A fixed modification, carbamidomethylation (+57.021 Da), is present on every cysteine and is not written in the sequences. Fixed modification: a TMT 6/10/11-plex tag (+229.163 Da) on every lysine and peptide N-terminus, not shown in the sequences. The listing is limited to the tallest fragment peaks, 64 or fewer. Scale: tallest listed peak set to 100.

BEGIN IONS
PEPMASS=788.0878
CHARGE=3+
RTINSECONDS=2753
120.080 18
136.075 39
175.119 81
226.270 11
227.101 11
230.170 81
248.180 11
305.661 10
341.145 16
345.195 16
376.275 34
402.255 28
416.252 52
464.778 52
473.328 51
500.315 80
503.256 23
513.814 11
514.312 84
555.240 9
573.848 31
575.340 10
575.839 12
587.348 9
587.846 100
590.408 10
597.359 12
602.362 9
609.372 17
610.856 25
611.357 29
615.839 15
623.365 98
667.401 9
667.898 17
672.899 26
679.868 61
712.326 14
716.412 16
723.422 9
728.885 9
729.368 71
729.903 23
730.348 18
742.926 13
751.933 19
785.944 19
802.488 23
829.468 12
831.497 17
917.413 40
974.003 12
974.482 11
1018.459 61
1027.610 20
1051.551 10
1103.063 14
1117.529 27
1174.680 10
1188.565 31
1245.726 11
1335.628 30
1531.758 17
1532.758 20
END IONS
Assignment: DKEPVFAVTGMPENVDR
Certainty: 99%
Calculated mass: 2361.2404 Da | Share of listed intensity explained: 56% | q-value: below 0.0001 | Protein: RNA-binding protein MEX3D (MEX3D, Q86XN8) | Protein positions: 313-329 | Protein's organism: Homo sapiens | Residues the ladder does not order: K2-E3, M11-E13, N14-D16
Identified fragments:
175.12	y1
503.26	y4
917.41	y8
1018.46	y9
1117.53	y10
1188.57	y11
1335.63	y12
1531.76	y14
345.20	b1
831.50	b3
416.25	b3^2
464.78	b4^2
1027.61	b5
514.31	b5^2
1174.68	b6
587.85	b6^2
1245.73	b7
623.37	b7^2
672.90	b8^2
723.42	b9^2
751.93	b10^2
712.33	y6-NH3
742.93	b10-H2O^2
227.10	EP internal
341.15	PEN internal
555.24	PENVD internal
120.08	immonium F
230.17	cleaved tag
1532.76	y14 M+1

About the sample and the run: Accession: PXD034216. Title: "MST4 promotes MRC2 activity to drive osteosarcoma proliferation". Taxonomy: Homo sapiens. Sample details: strain: SaOS-2; material: osteosarcoma cells; tmt mix: MST4 overexpression and empty vector control, three replicates each. Protease used: trypsin. The peptide ions were fragmented by HCD; the mass spectrometer was Orbitrap Fusion.